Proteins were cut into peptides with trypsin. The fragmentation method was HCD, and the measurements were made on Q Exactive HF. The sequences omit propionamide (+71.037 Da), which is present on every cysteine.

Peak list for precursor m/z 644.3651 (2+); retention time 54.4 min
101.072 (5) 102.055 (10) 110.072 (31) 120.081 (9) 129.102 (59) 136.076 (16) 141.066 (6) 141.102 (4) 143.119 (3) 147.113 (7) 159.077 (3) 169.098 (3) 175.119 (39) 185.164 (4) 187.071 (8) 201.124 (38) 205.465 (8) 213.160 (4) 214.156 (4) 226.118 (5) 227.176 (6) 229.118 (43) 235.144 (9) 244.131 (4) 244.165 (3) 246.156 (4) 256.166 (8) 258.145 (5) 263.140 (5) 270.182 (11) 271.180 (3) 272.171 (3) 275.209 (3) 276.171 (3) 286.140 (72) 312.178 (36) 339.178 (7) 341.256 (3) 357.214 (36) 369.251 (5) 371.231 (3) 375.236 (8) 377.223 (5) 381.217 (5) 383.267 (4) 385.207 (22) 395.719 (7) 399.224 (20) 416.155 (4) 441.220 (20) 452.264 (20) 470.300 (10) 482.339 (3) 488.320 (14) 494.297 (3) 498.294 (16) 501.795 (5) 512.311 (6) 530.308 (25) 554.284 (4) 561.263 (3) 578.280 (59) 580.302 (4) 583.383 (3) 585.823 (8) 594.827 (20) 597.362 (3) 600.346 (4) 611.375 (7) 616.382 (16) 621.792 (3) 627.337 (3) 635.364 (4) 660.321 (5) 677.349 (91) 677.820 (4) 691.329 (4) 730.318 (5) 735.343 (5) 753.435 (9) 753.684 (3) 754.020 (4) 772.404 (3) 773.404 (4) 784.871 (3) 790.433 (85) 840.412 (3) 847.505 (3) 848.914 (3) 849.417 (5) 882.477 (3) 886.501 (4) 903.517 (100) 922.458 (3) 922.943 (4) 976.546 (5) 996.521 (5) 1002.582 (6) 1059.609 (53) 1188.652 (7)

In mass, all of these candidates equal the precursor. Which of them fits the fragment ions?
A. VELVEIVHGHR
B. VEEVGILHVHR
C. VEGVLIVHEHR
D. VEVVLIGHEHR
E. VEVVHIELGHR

Answer C: VEGVLIVHEHR.

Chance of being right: 0.99
Assigned peaks:
903.517  y_7+
677.349  y_5+
790.433  y_6+
286.140  b_3+
578.280  y_4+
1059.609  y_9+
229.118  b_2+
175.119  y_1+
201.124  a_2+
312.178  y_2+
357.214  a_4+
110.072  imm(H)
530.308  y_9++
385.207  b_4+
441.220  y_3+
594.827  y_10++
452.264  y_7++
399.224  internal-EGVL
498.294  b_5+
270.182  internal-GVL
470.300  a_5+
102.055  imm(E)
585.823  y_10-H2O++
187.071  internal-EG
1188.652  y_10+
395.719  y_6++
611.375  b_6+
339.178  y_5++
227.176  internal-LI
1002.582  y_8+
976.546  b_9+
660.321  y_5-NH3+
501.795  y_8++
258.145  a_3+
185.164  internal-VL-CO
213.160  internal-VL
383.267  internal-GVLI
635.364  precursor-H2O++
773.404  y_6-NH3+
847.505  b_8+
583.383  a_6+
159.077  internal-EG-CO